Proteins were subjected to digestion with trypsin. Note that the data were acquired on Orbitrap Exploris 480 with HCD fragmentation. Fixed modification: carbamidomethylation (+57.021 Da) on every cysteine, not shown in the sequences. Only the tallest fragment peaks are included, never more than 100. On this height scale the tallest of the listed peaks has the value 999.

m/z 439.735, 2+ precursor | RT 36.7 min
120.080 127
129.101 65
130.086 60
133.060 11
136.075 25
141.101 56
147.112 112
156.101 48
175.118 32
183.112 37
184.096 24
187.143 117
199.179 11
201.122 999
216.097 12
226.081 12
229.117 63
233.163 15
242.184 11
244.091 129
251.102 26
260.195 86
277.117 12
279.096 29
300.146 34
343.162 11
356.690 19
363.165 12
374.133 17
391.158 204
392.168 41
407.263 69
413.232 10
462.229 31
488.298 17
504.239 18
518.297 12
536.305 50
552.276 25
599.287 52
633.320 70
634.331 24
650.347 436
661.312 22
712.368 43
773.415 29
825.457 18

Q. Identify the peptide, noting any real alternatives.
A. DINEFIK
Est. probability: 98%

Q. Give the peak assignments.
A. y1 (147.112); y2 (260.195); y3 (407.263); y4 (536.305); y5 (650.347); b2 (229.117); b3 (343.162); y1-H2O (129.101); y1-NH3 (130.086); y2-H2O (242.184); y4-H2O (518.297); y5-NH3 (633.320); a2 (201.122); int NE-CO (216.097); int NE-H2O (226.081); int NE (244.091); int EF (277.117); int NEF (391.158); int INEF (504.239); imm(F) (120.080)

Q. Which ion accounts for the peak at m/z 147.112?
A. The signal at m/z 147.112 is annotated y1: the last residue (K), charge 1+.

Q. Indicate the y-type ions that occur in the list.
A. y1, y2, y3, y4 and y5.

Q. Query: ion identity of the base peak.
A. The signal at m/z 201.122 corresponds to a2, namely the first 2 residues (DI), charge 1+, minus CO.